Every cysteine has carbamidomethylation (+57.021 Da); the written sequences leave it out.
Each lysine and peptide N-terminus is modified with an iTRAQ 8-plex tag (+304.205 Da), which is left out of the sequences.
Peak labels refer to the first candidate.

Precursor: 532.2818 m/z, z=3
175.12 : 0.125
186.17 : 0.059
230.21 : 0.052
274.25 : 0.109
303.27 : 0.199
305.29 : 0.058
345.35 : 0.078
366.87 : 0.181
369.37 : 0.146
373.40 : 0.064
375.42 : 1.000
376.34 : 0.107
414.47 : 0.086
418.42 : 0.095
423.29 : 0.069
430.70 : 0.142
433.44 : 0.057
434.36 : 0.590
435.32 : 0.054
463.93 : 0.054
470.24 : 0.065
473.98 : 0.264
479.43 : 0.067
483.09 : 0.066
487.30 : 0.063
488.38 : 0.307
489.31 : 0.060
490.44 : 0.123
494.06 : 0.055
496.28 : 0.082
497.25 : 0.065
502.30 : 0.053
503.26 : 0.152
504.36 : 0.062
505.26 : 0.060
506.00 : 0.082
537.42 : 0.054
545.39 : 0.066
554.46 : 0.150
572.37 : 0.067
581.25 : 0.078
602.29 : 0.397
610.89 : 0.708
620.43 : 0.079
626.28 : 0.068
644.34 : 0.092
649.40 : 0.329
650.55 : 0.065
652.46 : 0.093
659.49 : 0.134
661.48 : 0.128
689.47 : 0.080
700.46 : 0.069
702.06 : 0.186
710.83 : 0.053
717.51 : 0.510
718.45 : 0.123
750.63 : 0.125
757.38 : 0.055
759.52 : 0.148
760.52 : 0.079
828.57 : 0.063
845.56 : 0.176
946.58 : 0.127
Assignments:
mz,ion
175.12,y1
274.25,y2
375.42,y3
488.38,y4
717.51,y6
845.56,y7
423.29,y7²⁺
946.58,y8
473.98,y8²⁺
434.36,b1
649.40,b3
554.46,b7²⁺
610.89,b8²⁺
661.48,b9²⁺
700.46,y6-NH3
414.47,y7-H2O²⁺
572.37,y10-H2O²⁺
503.26,b2-H2O
545.39,b7-H2O²⁺
652.46,b9-H2O²⁺
702.06,b10-H2O²⁺
602.29,y5 or b8-H2O²⁺
376.34,y3+i
435.32,b1+i
489.31,y4+i
504.36,b2-H2O+i
650.55,b3+i
718.45,y6+i
Rank 1: ESQTQDNITVR [0.99]
PTMs: only the fixed ones
Formula: C58[13C]7H111N20[15N]O25
Calculated monoisotopic mass: 1593.8265 Da
Precursor error: -1.8 ppm
Explained intensity: 67%
Protein: Regulator of nonsense transcripts 1 (Upf1, A0A0U1RS25)

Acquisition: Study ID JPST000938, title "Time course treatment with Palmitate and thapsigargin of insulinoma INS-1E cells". organism=Rattus rattus. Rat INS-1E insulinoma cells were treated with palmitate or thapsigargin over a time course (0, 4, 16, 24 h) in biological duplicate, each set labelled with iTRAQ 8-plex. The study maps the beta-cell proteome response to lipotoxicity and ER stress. Conditions of this sample: material: INS-1E insulinoma cells; strain: INS-1E. Digestion: trypsin. Instrument: LTQ Orbitrap Velos; fragmentation: CID. Expect fragment mass errors of up to 0.5 m/z.